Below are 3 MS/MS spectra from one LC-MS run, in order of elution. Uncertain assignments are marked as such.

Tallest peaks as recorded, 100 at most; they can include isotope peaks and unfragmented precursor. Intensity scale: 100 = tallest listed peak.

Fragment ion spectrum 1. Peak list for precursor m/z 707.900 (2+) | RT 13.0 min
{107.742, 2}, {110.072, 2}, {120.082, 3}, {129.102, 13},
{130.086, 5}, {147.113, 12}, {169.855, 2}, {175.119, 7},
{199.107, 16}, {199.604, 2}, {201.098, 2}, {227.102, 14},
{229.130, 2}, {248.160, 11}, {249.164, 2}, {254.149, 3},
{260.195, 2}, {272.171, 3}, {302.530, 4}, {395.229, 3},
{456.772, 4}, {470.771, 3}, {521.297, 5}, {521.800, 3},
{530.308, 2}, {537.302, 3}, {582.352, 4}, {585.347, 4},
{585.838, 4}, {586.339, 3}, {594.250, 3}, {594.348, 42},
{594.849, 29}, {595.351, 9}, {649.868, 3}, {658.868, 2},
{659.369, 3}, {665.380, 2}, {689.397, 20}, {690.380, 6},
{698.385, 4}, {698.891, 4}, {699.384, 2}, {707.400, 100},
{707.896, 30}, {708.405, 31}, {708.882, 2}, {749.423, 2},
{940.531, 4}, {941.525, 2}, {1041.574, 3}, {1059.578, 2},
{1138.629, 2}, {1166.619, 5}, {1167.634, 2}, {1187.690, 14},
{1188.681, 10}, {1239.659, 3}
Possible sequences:
1) PEPGKRPVSAFTK at M+1 (confidence 99%)
Modified residues: none
Molecular formula: C64H104N18O18
What each peak is: 707.400 is precursor++, 594.348 is y11++, 707.896 is precursor++ M+1, 594.849 is y11++ M+1, 199.107 is a2, 227.102 is b2, 1187.690 is y11, 129.102 is y1-H2O, 147.113 is y1, 248.160 is y2, 595.351 is y11++ M+2, 1166.619 is b11, 130.086 is y1-NH3, 585.838 is y11-NH3++, 698.891 is precursor-H2O++ M+1, 585.347 is y11-H2O++, 698.385 is precursor-H2O++, 659.369 is y12++ M+1, 586.339 is y11-NH3++ M+1, 395.229 is y3, 649.868 is y12-H2O++, 120.082 is imm F, 537.302 is y10-NH3++, 1138.629 is a11, 665.380 is b6, 749.423 is y7, 658.868 is y12++, 249.164 is y2 M+1

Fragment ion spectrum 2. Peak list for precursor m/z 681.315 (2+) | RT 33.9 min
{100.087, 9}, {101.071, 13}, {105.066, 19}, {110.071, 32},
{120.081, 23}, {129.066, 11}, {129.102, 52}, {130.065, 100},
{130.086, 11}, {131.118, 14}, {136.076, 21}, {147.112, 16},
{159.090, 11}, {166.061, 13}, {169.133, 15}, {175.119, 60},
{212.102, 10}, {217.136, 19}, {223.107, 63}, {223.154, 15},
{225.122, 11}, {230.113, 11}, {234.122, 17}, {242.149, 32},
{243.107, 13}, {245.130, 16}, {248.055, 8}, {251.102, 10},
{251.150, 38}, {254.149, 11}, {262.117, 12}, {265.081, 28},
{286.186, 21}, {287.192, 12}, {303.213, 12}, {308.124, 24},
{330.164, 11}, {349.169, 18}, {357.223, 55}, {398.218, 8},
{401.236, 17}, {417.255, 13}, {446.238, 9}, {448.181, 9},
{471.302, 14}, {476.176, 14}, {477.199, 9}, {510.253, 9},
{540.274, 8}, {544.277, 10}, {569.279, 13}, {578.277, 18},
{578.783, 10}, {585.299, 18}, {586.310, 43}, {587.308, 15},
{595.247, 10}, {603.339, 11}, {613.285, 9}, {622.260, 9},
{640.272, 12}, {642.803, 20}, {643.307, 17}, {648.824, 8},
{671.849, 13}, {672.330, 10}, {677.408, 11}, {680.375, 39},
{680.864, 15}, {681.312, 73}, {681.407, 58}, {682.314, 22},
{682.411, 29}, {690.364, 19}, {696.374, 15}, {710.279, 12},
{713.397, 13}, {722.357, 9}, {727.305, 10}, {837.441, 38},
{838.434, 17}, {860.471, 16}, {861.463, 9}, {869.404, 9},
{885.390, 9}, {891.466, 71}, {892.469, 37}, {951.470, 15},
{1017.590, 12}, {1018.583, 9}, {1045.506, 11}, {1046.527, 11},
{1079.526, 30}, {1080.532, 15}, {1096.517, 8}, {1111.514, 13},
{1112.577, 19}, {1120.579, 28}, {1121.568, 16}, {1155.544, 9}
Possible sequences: no reliable match

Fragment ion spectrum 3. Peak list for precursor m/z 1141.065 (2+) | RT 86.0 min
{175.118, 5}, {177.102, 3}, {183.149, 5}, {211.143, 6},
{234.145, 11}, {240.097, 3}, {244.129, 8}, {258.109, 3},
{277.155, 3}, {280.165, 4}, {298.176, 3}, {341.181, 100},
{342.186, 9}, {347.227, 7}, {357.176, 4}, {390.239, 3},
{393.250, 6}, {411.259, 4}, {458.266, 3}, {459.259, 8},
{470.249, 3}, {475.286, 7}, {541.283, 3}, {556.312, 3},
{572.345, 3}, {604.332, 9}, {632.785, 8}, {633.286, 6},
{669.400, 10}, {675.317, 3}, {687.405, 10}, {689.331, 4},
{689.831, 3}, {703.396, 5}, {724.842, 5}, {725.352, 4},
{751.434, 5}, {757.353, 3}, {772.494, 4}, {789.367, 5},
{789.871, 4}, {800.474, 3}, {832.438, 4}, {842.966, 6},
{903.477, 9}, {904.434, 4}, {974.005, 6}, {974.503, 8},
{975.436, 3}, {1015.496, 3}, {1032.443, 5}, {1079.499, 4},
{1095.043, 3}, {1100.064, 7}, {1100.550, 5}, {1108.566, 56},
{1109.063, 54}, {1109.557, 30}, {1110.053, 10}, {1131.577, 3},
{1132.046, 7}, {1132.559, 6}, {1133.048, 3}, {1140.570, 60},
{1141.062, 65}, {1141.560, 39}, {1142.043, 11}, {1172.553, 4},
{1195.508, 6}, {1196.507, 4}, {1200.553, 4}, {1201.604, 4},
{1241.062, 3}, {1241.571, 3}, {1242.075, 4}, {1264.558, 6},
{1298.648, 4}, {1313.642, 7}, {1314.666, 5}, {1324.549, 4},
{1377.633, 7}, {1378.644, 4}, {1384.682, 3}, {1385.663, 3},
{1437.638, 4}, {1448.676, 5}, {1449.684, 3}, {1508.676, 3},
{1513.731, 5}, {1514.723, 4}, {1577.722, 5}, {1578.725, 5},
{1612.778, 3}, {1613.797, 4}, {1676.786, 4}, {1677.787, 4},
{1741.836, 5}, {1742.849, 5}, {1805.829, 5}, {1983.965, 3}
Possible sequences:
1) AM(ox)DFDRDVLNALAEVEQLSK at M+1 (confidence 99%)
Modified residues: oxidation on M2
Molecular formula: C97H158N26O35S
What each peak is: 1108.566 is precursor-CH4SO++, 1109.063 is precursor-CH4SO++ M+1, 1109.557 is precursor-CH4SO++ M+2, 234.145 is y2, 1110.053 is precursor-CH4SO++ M+3, 604.332 is y5, 903.477 is y8, 632.785 is b11++, 974.503 is y17++ M+1, 347.227 is y3, 1377.633 is b12, 1313.642 is b12-CH4SO, 475.286 is y4, 1132.046 is precursor-NH3++, 974.005 is y17++, 842.966 is y15++, 1264.558 is b11, 633.286 is b11++ M+1, 1577.722 is b14, 1513.731 is b14-CH4SO, 703.396 is y6, 1741.836 is b16-CH4SO, 789.367 is b14++, 1578.725 is b14 M+1, 1805.829 is b16, 1448.676 is b13, 724.842 is b13++, 1742.849 is b16-CH4SO M+1, 832.438 is y7, 1677.787 is b15 M+1, 1676.786 is b15, 689.331 is b12++, 789.871 is b14++ M+1, 1378.644 is b12 M+1, 1514.723 is b14-CH4SO M+1, 1200.553 is b11-CH4SO, 357.176 is internal VEQ, 1449.684 is b13 M+1, 1384.682 is b13-CH4SO, 689.831 is b12++ M+1, 458.266 is y4-NH3

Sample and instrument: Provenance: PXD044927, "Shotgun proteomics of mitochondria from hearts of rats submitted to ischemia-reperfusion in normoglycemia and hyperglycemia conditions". The sample comes from Rattus norvegicus. Recorded for this sample: material: cardiac mitochondria; treatment: ex vivo ischemia-reperfusion; medium: hyperglycemic Krebs-Henseleit buffer. Protein digestion was performed with trypsin. Spectra from Q Exactive HF.